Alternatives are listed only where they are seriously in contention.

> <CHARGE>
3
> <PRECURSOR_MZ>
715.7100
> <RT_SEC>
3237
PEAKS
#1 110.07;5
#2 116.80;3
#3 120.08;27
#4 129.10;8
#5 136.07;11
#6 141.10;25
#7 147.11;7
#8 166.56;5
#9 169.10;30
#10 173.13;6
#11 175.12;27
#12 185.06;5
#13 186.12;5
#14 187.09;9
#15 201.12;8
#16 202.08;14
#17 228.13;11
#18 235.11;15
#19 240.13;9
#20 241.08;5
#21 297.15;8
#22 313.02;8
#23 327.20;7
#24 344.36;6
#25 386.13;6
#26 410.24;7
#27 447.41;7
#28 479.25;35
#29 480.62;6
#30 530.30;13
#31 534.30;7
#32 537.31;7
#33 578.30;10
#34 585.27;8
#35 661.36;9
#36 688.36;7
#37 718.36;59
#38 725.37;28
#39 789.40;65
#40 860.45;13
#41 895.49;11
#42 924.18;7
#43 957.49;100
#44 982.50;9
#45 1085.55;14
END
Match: SNFSLAILNVGAPAAGMNAAVR via the M+1 peak (moderate, 75%); else SNFSLAILN(deam)VGAPAAGMNAAVR (very weak, 10%)
Precursor neutral mass: 2144.108 Da (M+1 peak)
Matched peaks (first sequence): 120.08 -> F immonium | 141.10 -> int AP-CO | 169.10 -> int AP | 173.13 -> int SL-CO | 175.12 -> y1 | 185.06 -> b2-NH3 | 201.12 -> int SL | 202.08 -> b2 | 228.13 -> int LN | 235.11 -> int FS | 240.13 -> int APA | 297.15 -> int GAPA | 327.20 -> int LNV | 479.25 -> y10++ | 530.30 -> y5 | 718.36 -> y7 | 789.40 -> y8 | 860.45 -> y9 | 957.49 -> y10 | 1085.55 -> y12

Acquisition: The analysed material came from Homo sapiens. The proteins had been digested by trypsin. Fragmentation was carried out by HCD.